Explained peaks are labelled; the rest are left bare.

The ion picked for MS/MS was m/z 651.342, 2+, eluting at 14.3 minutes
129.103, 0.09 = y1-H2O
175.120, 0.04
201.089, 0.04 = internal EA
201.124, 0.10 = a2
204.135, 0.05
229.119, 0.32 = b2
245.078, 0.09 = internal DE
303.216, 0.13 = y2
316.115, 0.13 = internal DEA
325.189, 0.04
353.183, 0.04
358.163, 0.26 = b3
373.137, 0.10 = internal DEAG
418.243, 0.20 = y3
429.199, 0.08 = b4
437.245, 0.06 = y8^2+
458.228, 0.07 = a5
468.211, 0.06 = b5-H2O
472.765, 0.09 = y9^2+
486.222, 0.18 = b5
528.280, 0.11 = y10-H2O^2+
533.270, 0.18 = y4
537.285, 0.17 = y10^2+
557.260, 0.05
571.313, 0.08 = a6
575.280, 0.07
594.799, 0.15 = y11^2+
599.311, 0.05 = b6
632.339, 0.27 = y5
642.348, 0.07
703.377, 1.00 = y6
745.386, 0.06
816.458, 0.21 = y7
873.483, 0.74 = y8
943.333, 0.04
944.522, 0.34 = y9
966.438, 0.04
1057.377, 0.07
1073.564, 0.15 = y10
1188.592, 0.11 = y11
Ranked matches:
#1 LDEAGIAVDDRK [0.99]
Intensity explained: 90%
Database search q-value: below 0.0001
Organism: Nitratidesulfovibrio vulgaris
Observed mass: 1300.669 Da

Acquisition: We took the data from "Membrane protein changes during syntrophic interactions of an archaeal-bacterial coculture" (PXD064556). Species in the dataset: Nitratidesulfovibrio vulgaris str. Hildenborough and Methanococcus maripaludis S2. Conditions of this sample: material: whole cells; medium: CCMA medium, anaerobic, 37 °C; time: stationary phase. Digested with trypsin. The measurements used Orbitrap Exploris 480 as the mass spectrometer and HCD for fragmentation.